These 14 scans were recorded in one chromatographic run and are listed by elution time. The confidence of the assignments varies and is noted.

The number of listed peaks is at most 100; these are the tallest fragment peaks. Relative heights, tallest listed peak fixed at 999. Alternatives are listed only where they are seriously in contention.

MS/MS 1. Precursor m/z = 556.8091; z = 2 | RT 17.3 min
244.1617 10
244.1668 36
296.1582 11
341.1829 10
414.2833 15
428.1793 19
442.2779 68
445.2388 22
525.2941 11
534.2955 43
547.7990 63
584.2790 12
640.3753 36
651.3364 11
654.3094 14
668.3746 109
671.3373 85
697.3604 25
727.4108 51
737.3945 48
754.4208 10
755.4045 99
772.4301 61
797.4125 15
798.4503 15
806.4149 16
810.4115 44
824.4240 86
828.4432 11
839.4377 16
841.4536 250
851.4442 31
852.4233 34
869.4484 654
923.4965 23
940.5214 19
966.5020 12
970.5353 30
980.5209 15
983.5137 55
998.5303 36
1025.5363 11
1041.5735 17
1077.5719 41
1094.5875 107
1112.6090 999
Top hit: ATIRPESNPK (99%)
Marked peaks: 1112.6090 (precursor) | 869.4484 (b8) | 841.4536 (a8) | 668.3746 (b6) | 755.4045 (b7) | 671.3373 (y6) | 442.2779 (b4) | 547.7990 (precursor-H2O++) | 727.4108 (a7) | 737.3945 (b7-H2O) | 810.4115 (y7-NH3) | 244.1668 (y2) | 640.3753 (a6) | 852.4233 (b8-NH3) | 851.4442 (b8-H2O) | 923.4965 (y8-NH3) | 445.2388 (y4) | 428.1793 (internal PESN) | 940.5214 (y8) | 1041.5735 (y9) | 414.2833 (a4) | 654.3094 (y6-NH3) | 966.5020 (b9) | 341.1829 (y3-NH3)

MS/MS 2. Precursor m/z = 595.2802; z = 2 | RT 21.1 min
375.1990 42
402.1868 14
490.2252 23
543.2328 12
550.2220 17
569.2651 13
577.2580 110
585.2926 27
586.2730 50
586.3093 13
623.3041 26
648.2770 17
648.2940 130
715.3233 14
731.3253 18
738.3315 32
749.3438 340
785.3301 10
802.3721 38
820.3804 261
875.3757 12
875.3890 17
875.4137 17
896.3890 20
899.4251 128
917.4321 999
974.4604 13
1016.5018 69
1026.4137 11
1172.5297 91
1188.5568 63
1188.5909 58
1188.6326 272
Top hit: QSVHDFAEEK (90%)
Marked peaks: 586.2730 (precursor-H2O++) | 738.3315 (y6) | 623.3041 (y5) | 896.3890 (b8-H2O) | 550.2220 (b5-NH3) | 875.3890 (y7) | 974.4604 (y8) | 1026.4137 (b9-NH3)
Probably mixed in: ATVPATASDAER, 2+, precursor 594.80. Ions: 375.1990 (y3) | 490.2252 (y4) | 577.2580 (y5) | 648.2940 (y6) | 749.3438 (y7) | 820.3804 (y8) | 917.4321 (y9) | 1016.5018 (y10)

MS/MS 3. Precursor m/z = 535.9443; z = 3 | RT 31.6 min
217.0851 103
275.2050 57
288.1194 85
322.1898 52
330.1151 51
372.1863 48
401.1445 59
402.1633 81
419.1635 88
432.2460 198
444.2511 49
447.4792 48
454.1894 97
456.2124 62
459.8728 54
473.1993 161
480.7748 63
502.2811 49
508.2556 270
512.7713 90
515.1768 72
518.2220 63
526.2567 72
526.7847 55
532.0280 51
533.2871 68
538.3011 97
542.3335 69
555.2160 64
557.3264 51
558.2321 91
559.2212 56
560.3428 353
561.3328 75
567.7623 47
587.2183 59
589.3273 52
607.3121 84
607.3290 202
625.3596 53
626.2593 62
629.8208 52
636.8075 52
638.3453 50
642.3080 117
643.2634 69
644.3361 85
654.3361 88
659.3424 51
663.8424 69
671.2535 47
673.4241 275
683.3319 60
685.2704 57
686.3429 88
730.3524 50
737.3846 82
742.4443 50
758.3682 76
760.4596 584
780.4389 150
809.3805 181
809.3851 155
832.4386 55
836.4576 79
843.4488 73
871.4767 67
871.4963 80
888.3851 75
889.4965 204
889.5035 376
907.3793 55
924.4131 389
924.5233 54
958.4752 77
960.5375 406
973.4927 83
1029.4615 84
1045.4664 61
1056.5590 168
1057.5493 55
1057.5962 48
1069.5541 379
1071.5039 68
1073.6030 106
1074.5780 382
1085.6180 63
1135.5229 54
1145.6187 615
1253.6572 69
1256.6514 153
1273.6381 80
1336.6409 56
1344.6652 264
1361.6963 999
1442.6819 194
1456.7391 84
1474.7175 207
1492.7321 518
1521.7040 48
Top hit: IMSEANAESIKDLGK (99%)
Marked peaks: 1361.6963 (y13) | 1145.6187 (y11) | 760.4596 (y7) | 1492.7321 (y14) | 960.5375 (y9) | 1074.5780 (y10) | 560.3428 (y5) | 673.4241 (y6) | 1344.6652 (y13-NH3) | 1474.7175 (y14-H2O) | 889.4965 (y8) | 432.2460 (y4) | 1442.6819 (b14-NH3) | 1056.5590 (y10-H2O) | 1256.6514 (y12-H2O) | 419.1635 (internal MSEA) | 288.1194 (internal SEA) | 1029.4615 (b10-NH3) | 402.1633 (internal SEAN) | 871.4963 (y8-H2O) | 542.3335 (y5-H2O) | 480.7748 (y9++) | 1057.5493 (y10-NH3) | 730.3524 (b14++) | 742.4443 (y7-H2O)

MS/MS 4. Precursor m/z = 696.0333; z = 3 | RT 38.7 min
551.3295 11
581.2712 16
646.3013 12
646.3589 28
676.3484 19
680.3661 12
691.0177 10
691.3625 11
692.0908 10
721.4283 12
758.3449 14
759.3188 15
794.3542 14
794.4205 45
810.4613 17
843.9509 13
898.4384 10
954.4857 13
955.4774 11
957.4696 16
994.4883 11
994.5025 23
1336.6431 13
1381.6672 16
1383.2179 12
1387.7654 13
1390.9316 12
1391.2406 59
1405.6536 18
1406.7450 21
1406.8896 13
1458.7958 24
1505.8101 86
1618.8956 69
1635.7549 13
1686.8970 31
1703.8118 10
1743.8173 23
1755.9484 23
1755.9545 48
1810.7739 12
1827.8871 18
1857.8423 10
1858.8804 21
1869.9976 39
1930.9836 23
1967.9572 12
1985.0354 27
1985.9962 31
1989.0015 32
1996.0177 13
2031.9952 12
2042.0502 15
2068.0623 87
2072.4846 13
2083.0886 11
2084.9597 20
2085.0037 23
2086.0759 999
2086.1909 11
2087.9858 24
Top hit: TDNHIVDQLIRDDKTFR (90%)
Marked peaks: 2086.0759 (precursor) | 1505.8101 (y12) | 1618.8956 (y13) | 1869.9976 (y15) | 646.3589 (y10++) | 1985.0354 (y16) | 1755.9484 (y14) | 1406.7450 (y11) | 581.2712 (b5) | 551.3295 (y4)
Probably mixed in: VGDEVEAEVLTLDREERK, 3+, precursor 696.36. Ions: 1387.7654 (y11) | 1458.7958 (y12) | 1686.8970 (y14) | 1930.9836 (y16)

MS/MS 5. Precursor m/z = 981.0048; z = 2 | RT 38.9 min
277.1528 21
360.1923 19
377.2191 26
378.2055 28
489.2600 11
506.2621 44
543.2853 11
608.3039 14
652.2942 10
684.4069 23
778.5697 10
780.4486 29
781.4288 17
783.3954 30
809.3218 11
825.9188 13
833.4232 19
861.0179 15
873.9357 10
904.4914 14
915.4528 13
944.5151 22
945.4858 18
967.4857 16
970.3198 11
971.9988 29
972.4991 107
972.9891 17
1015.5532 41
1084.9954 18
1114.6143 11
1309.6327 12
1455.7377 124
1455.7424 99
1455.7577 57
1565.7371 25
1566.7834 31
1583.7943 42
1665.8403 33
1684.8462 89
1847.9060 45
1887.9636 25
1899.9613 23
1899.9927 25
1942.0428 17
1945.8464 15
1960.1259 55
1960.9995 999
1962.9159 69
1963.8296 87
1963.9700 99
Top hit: LYTQPEDVAYTYEKLK (90%)
Marked peaks: 1960.9995 (precursor) | 1455.7377 (y12) | 1684.8462 (y14) | 1847.9060 (y15) | 506.2621 (b4) | 1583.7943 (y13) | 1015.5532 (y8) | 1566.7834 (y13-NH3) | 783.3954 (y13-H2O++) | 971.9988 (precursor-H2O++) | 378.2055 (b3) | 944.5151 (y7) | 277.1528 (b2) | 360.1923 (b3-H2O) | 915.4528 (y15-H2O++) | 1114.6143 (y9)

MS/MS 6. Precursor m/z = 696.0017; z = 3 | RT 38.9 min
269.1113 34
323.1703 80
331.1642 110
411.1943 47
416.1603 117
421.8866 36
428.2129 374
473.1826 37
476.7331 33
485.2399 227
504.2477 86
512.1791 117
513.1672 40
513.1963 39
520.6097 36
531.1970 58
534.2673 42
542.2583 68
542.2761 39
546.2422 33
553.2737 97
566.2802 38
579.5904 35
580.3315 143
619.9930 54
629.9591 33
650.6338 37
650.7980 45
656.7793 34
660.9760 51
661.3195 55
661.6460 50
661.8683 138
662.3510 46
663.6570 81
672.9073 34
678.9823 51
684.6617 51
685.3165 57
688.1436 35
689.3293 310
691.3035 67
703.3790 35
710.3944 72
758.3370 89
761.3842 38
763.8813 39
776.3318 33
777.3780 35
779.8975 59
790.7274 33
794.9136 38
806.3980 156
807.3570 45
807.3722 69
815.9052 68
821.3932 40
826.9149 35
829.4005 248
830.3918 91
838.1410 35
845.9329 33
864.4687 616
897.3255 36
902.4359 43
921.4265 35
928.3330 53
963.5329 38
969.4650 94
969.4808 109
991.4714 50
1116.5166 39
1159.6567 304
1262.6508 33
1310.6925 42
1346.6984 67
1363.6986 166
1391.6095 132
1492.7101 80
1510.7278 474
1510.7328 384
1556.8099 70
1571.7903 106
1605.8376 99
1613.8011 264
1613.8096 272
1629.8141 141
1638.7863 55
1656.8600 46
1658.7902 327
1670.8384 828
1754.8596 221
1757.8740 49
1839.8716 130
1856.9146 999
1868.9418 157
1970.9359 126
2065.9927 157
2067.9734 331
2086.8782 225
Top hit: NDWGGSM[Oxidation]YPVVPGHEIVGR (99%)
Marked peaks: 1856.9146 (y17) | 1670.8384 (y16) | 864.4687 (y8) | 1159.6567 (y11) | 1613.8096 (y15) | 580.3315 (y11++) | 661.8683 (y12++) | 1839.8716 (y17-NH3) | 416.1603 (b3) | 512.1791 (b5-H2O) | 710.3944 (y6) | 1556.8099 (y14) | 534.2673 (internal PGHEI) | 513.1672 (b5-NH3) | 963.5329 (y9) | 473.1826 (b4) | 826.9149 (y16-H2O++)

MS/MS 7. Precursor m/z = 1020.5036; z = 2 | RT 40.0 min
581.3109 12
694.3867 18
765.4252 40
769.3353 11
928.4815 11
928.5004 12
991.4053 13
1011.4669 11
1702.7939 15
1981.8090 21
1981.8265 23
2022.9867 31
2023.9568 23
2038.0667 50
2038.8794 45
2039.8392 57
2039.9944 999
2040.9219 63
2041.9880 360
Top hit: SHIKDLAYTIEC[Carbamidomethyl]FNNSK (90%)
Marked peaks: 2039.9944 (precursor) | 765.4252 (b7) | 694.3867 (b6) | 1702.7939 (y14) | 581.3109 (b5) | 769.3353 (y6) | 1011.4669 (y8) | 928.4815 (b8)

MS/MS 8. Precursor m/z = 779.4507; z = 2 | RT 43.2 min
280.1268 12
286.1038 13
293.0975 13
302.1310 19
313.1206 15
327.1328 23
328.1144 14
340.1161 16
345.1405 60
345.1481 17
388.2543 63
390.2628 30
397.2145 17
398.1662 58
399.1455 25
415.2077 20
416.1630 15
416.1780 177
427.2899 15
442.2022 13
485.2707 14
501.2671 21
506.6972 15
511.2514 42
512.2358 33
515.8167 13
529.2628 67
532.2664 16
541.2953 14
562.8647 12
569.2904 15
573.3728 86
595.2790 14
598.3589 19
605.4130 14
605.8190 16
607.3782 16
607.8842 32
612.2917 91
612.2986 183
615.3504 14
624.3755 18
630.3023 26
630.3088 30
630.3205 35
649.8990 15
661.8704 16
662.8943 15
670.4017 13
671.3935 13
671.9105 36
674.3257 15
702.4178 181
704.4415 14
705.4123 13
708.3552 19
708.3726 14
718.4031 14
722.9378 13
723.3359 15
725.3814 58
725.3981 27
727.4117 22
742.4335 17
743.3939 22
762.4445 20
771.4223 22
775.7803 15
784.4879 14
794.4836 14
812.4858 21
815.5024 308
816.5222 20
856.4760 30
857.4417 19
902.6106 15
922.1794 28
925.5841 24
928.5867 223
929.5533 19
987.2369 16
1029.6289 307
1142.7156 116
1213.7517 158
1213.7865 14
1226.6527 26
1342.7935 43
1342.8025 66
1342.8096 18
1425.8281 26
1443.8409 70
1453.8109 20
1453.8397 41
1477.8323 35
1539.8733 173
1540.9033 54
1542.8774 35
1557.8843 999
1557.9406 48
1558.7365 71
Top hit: ETNAIIEKAISQIK (70%)
Marked peaks: 1557.8843 (precursor) | 1029.6289 (y9) | 416.1780 (b4) | 1213.7517 (y11) | 1142.7156 (y10) | 529.2628 (b5) | 388.2543 (y3) | 345.1405 (b3) | 398.1662 (b4-H2O) | 511.2514 (b5-H2O) | 512.2358 (b5-NH3) | 327.1328 (b3-H2O) | 501.2671 (a5) | 607.3782 (y11++) | 328.1144 (b3-NH3)

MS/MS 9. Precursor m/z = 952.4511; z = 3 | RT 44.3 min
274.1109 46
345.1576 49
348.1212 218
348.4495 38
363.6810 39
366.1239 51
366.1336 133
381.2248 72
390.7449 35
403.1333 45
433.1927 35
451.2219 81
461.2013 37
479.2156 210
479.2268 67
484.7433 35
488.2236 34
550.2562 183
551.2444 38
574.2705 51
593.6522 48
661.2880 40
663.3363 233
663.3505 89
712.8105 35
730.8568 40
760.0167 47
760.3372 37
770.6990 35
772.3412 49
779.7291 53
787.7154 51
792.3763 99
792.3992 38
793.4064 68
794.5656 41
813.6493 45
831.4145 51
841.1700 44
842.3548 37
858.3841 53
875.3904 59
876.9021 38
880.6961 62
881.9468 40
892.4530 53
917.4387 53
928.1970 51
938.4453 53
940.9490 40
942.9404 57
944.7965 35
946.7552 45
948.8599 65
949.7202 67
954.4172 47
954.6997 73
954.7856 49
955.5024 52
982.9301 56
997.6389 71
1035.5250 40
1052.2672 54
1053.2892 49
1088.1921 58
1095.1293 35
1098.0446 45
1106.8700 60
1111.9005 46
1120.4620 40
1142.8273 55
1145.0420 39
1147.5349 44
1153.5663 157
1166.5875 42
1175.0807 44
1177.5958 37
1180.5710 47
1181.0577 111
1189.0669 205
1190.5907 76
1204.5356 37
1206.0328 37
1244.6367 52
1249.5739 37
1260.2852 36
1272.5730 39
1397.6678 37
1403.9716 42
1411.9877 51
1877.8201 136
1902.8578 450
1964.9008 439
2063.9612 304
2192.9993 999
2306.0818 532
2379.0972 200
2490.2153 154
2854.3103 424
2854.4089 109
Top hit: DSYIALEVSQVVEEDAEGEHHHHPK (90%)
Marked peaks: 2192.9993 (y19) | 2306.0818 (y20) | 1964.9008 (y17) | 2063.9612 (b19) | 663.3363 (b6) | 348.1212 (b3-H2O) | 479.2156 (b4) | 1189.0669 (y21++) | 550.2562 (b5) | 1153.5663 (y20++) | 2490.2153 (y22) | 1877.8201 (y16) | 366.1336 (b3) | 792.3763 (b7) | 451.2219 (a4) | 381.2248 (y3) | 875.3904 (y15++) | 982.9301 (y17++) | 1180.5710 (y21-NH3++) | 946.7552 (precursor-NH3+++) | 1145.0420 (y20-NH3++) | 792.3992 (y6) | 461.2013 (b4-H2O)

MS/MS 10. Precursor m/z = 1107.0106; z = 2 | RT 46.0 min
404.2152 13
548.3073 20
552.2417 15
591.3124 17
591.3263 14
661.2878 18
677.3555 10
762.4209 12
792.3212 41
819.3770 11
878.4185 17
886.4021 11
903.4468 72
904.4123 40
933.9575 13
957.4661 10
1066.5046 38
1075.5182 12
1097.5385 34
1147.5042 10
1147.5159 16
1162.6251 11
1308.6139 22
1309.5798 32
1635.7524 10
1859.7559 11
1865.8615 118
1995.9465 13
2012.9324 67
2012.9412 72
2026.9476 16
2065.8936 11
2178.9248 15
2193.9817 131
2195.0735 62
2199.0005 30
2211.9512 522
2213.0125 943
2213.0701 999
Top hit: AEFPESMLNQYPEESINSK (90%)
Marked peaks: 2213.0125 (precursor) | 1865.8615 (b16) | 903.4468 (y8) | 2012.9324 (y17) | 792.3212 (b7) | 1066.5046 (y9) | 1308.6139 (y11) | 548.3073 (y5) | 661.2878 (b6) | 1995.9465 (y17-NH3) | 886.4021 (y8-NH3) | 677.3555 (y6) | 1147.5042 (b10)

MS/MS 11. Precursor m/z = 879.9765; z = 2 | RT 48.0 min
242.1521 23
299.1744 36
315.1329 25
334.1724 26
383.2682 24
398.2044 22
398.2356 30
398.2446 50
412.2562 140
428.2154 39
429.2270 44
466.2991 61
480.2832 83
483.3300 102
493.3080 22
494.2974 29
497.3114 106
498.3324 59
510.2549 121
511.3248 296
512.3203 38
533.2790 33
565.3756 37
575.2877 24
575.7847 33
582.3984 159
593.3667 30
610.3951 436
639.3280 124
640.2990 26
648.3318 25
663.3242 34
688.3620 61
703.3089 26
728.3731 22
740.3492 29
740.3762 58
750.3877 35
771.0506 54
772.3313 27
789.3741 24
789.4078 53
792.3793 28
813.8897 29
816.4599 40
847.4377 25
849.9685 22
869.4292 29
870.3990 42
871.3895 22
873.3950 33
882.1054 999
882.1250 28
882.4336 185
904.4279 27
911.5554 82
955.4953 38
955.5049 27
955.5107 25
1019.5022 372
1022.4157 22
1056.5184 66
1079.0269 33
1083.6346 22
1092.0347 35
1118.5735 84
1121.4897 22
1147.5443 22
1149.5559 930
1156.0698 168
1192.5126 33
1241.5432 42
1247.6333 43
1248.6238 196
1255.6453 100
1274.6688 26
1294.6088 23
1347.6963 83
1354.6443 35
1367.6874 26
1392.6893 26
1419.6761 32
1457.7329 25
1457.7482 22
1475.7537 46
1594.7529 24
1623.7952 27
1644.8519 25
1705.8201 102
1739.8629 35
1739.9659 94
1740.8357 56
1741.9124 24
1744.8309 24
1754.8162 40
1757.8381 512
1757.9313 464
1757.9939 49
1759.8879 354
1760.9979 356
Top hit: LGLQVVPFDAANSSVNK (90%)
Marked peaks: 1149.5559 (y11) | 610.3951 (b6) | 511.3248 (b5) | 1248.6238 (y12) | 582.3984 (a6) | 412.2562 (b4) | 483.3300 (a5) | 1347.6963 (y13) | 1475.7537 (y14) | 299.1744 (internal GLQ) | 593.3667 (b6-NH3) | 494.2974 (b5-NH3) | 1457.7329 (y14-H2O) | 648.3318 (y6)

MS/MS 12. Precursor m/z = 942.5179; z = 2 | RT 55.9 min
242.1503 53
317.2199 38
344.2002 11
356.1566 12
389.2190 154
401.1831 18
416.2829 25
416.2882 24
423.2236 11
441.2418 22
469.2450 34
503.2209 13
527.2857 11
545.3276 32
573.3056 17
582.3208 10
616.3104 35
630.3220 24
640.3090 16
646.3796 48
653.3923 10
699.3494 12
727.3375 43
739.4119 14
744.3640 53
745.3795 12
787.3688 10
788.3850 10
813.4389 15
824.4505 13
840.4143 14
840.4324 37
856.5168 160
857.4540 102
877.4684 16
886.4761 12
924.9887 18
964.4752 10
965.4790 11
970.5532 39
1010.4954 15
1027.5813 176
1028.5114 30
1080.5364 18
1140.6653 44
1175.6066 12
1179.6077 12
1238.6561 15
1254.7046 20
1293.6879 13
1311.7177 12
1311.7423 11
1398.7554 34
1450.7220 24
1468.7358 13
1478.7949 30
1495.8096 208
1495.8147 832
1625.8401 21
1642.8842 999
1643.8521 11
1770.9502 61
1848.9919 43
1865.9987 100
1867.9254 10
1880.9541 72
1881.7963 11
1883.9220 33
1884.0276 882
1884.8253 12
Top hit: IQFPSGNIGNPITEVIGK (99%)
Marked peaks: 1642.8842 (y16) | 1884.0276 (precursor) | 1495.8096 (y15) | 1027.5813 (y10) | 856.5168 (y8) | 389.2190 (b3) | 857.4540 (b8) | 1770.9502 (y17) | 242.1503 (b2) | 744.3640 (b7) | 646.3796 (y6) | 1140.6653 (y11) | 727.3375 (b7-NH3) | 970.5532 (y9) | 317.2199 (y3) | 840.4324 (b8-NH3) | 1398.7554 (y14) | 469.2450 (b4-NH3) | 545.3276 (y5) | 1028.5114 (b10) | 1478.7949 (y15-NH3) | 416.2882 (y4) | 630.3220 (b6) | 1450.7220 (b14-H2O) | 1625.8401 (y16-NH3) | 1254.7046 (y12) | 573.3056 (b5) | 877.4684 (y17-NH3++) | 813.4389 (y16-NH3++) | 1010.4954 (b10-H2O) | 1238.6561 (b12) | 739.4119 (y15-H2O++) | 1468.7358 (b14) | 356.1566 (internal PSGN) | 1311.7177 (y13) | 653.3923 (internal PITEVI)

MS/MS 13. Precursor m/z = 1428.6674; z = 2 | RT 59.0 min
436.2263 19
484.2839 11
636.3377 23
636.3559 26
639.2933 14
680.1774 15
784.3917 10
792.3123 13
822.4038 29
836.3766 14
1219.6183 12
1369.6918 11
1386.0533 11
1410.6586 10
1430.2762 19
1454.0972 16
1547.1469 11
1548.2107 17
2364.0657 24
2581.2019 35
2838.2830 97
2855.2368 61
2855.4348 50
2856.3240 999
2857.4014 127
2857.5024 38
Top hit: LYNEYGLNSQSSMVSDVFGESINFR (60%)
Marked peaks: 2856.3240 (precursor) | 822.4038 (y7) | 636.3377 (y5) | 436.2263 (y3) | 836.3766 (b7-NH3) | 1369.6918 (y12)

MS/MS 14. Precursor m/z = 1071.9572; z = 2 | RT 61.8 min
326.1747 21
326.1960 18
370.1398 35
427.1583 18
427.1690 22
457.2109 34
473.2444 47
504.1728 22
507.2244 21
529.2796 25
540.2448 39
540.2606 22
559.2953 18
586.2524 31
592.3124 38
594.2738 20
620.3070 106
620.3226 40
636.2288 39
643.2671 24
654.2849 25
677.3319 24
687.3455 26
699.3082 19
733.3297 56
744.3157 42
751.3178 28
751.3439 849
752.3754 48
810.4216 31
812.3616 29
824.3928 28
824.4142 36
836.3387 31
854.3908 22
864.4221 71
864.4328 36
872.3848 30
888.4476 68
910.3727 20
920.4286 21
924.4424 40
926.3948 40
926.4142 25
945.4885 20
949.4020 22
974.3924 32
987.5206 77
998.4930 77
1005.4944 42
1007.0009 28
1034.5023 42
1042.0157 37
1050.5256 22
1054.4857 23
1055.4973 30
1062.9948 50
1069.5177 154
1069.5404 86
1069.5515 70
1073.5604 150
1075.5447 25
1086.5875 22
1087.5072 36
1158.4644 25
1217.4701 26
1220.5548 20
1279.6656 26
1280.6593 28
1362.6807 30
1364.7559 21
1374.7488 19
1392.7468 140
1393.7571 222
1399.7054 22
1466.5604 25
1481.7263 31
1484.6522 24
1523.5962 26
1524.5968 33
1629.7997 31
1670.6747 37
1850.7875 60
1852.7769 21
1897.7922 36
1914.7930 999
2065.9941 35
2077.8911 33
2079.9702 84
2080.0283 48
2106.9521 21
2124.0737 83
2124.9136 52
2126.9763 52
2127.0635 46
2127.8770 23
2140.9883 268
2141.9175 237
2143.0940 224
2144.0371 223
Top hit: DIPFFGFTDEQMEEYM[Oxidation]K (90%); else DIPFFGFTDEQM[Oxidation]EEYMK (10%)
The doubt is over which residue is modified.
Marked peaks (first sequence): 1914.7930 (y15) | 620.3070 (b5) | 1850.7875 (y15-CH4SO) | 473.2444 (b4) | 592.3124 (a5) | 1670.6747 (y13) | 1897.7922 (y15-NH3) | 457.2109 (y3) | 1524.5968 (y12 isotope) | 974.3924 (y7) | 586.2524 (y4) | 824.3928 (b7) | 1523.5962 (y12) | 1466.5604 (y11) | 677.3319 (b6) | 504.1728 (internal DEQM) | 949.4020 (y15-NH3++) | 326.1747 (b3)

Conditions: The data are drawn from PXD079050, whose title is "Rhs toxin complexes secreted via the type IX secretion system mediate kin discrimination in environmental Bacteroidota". Origin (species): Chryseobacterium nematophagum. Experimental condition: material: culture supernatant (secreted proteins); time: overnight culture; extract: TCA precipitation. The digesting enzyme was trypsin. The spectra were recorded on timsTOF HT.